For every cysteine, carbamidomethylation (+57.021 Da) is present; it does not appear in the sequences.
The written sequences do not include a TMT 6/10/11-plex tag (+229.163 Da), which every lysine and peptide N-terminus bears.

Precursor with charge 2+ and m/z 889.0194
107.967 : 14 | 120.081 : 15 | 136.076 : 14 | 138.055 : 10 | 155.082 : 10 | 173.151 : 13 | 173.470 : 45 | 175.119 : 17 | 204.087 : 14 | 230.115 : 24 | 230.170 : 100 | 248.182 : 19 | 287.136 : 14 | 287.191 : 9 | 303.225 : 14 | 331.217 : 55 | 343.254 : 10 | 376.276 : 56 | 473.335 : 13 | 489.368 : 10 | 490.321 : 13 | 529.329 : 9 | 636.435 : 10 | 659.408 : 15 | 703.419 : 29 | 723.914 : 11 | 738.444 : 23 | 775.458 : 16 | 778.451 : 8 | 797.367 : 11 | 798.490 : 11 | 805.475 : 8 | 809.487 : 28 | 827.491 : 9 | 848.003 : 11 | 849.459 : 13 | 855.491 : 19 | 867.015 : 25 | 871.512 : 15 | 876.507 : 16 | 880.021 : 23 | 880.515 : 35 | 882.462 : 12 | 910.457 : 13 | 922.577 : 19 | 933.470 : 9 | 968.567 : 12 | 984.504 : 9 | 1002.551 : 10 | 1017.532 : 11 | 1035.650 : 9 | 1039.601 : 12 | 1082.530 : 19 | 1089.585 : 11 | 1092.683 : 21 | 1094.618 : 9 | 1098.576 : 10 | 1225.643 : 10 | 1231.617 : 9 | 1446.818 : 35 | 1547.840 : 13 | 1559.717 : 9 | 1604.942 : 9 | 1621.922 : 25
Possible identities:
* TPEQGLLATFNK, probability 99%
Modifications: only the fixed ones
Elemental formula: C75[13C]8H135N17[15N]2O23
Precursor mass error: +3.1 ppm
Share of listed intensity explained: 46%
Cleavages seen: 8 of 11
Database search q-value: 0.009
Stretches of unproven order: P2-Q4, T9-F10
Fragment annotation:
ion	m/z
y1 +K	376.276
y2 +N	490.321
y4 +TF	738.444
y5 +A	809.487
y6 +L	922.577
y7 +L	1035.650
y8 +G	1092.683
y11 +PEQ	1446.818
y11 2+	723.914
b1 +T	331.217
b6	855.491
b7 +L	968.567
b8 +A	1039.601
a1	303.225
a3	529.329
a6	827.491
parent-H2O 2+	880.021
parent-NH3 2+	880.515
Imm-F	120.081
intact tag	230.170

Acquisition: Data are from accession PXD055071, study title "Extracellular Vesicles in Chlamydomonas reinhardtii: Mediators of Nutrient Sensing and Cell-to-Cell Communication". The sample was taken from Chlamydomonas reinhardtii. Sample conditions: material: extracellular vesicles from culture medium. Proteins were proteolysed with trypsin. Fragment spectra were generated by HCD and measured on Orbitrap Fusion.